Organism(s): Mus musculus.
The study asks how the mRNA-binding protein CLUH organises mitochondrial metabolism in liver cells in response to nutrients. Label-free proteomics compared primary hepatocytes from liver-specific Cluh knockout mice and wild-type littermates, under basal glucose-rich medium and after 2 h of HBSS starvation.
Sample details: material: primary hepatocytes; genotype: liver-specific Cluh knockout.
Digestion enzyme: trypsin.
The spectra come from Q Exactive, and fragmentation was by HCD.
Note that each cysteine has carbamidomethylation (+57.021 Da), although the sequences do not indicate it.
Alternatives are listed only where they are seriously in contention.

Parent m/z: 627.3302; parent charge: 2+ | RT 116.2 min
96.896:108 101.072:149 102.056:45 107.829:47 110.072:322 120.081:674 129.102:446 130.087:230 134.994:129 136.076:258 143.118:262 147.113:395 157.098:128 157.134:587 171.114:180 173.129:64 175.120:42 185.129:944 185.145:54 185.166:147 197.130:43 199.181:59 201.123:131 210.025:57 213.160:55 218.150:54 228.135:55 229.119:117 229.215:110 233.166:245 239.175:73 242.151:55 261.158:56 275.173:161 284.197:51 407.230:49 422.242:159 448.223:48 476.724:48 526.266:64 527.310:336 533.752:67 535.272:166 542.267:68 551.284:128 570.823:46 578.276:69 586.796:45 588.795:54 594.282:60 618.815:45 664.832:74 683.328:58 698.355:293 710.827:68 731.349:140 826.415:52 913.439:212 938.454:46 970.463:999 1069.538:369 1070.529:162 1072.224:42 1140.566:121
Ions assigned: immonium Q (101.072), immonium E (102.056), immonium F (120.081), y1-H2O (129.102), y1-NH3 (130.087), int. AV-CO (143.118), y1 (147.113), int. VG (157.098), a2 (157.134), int. AV (171.114), b2 (185.129), y2-NH3 (201.123), y2 (218.150), int. AVG (228.135), y3 (275.173), b3 (284.197), y4 (422.242), y8-H2O^2 (448.223), y10-H2O^2 (526.266), y10^2 (535.272), y5 (551.284), p-NH3^2 (618.815), y6 (698.355), y7 (826.415), y8 (913.439), y9 (970.463), y10 (1069.538), y11 (1140.566)
Likeliest peptide: LAVGSQFEFGAK 99%
Modifications: none
Monoisotopic mass: 1252.6452 Da
Precursor error: +0.5 ppm
Source protein: Complement factor H (Cfh, P06909)
Residues: 98-109
Order taken from the database: none